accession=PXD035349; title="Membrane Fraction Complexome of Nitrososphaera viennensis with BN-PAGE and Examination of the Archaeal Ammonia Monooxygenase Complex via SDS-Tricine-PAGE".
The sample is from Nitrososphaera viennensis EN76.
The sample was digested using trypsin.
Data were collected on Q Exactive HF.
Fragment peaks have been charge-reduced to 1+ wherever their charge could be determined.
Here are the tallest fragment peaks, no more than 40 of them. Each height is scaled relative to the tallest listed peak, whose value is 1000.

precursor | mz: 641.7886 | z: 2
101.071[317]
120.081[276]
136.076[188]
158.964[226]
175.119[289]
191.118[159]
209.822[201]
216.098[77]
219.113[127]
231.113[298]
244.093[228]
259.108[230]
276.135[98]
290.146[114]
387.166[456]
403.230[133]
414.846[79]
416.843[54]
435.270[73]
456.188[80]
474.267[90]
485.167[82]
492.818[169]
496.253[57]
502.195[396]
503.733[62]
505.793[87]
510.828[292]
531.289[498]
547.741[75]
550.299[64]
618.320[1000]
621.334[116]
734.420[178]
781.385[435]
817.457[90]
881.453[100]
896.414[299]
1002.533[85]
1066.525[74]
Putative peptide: (-17.03)-QFQDYSGALDR [0.99]
Molecular formula: C56H79N15O20
Calculated mass: 1281.5626 Da
Explained intensity: 70%
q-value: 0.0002
Protein match: DUF2070-domain containing protein (NVIE_001540, A0A060HFG8)
Species: Nitrososphaera viennensis
Observed mass: 1281.563 Da
Peak assignments: 618.32 -> y6 | 531.29 -> y5 | 387.17 -> b3 | 781.39 -> y7 | 502.20 -> b4 | 101.07 -> immonium Q | 896.41 -> y8 | 231.11 -> a2 | 175.12 -> y1 | 120.08 -> immonium F | 259.11 -> b2 | 244.09 -> QD internal | 136.08 -> immonium Y | 403.23 -> y3 | 290.15 -> y2 | 276.14 -> FQ internal | 474.27 -> y4 | 485.17 -> b4-NH3 | 216.10 -> SGA internal | 503.73 -> y9-H2O^2+